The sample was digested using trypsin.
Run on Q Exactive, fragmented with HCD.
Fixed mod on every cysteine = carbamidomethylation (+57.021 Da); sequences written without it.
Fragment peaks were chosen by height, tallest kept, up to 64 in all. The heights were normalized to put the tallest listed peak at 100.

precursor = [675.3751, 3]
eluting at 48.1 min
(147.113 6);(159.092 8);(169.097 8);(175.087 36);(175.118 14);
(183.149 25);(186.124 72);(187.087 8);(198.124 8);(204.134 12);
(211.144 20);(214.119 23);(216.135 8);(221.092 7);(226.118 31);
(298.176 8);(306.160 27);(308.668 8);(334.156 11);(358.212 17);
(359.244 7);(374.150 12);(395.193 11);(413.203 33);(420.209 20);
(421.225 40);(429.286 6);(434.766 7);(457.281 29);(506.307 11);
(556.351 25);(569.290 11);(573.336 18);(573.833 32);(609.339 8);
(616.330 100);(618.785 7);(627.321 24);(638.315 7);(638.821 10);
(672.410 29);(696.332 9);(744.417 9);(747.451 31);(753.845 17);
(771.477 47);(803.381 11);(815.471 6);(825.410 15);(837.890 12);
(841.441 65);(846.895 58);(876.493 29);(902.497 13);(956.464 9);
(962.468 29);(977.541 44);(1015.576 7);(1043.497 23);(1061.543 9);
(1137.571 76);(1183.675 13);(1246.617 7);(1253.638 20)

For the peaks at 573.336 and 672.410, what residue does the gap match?
The match is valine (V): gap 99.074, residue mass 99.068.

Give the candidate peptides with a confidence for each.
SKPIFVVPLSDPQPVSEGK (99%)

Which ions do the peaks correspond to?
y1: 147.113
y2-H2O: 186.124
b2-H2O: 198.124
y2: 204.134
b2: 216.135
int PLS: 298.176
y6^2: 308.668
int PIF: 358.212
int PLSD: 413.203
y4: 420.209
y8^2: 421.225
b8^2: 434.766
int PIFV: 457.281
int PIFVV: 556.351
b5: 573.336
y6: 616.330
y12^2: 627.321
int PLSDPQ: 638.315
b6: 672.410
b14-H2O^2: 744.417
b7: 771.477
y8: 841.441
y9: 956.464
y10: 1043.497
b11: 1183.675
y12: 1253.638
Likely interfering peptide: NVCTEAGLFAIR/2 at m/z 675.85, with y1 175.118, b2 214.119, b3 374.150, y4 506.307, y7 747.451, y8 876.493, y9 977.541, y10 1137.571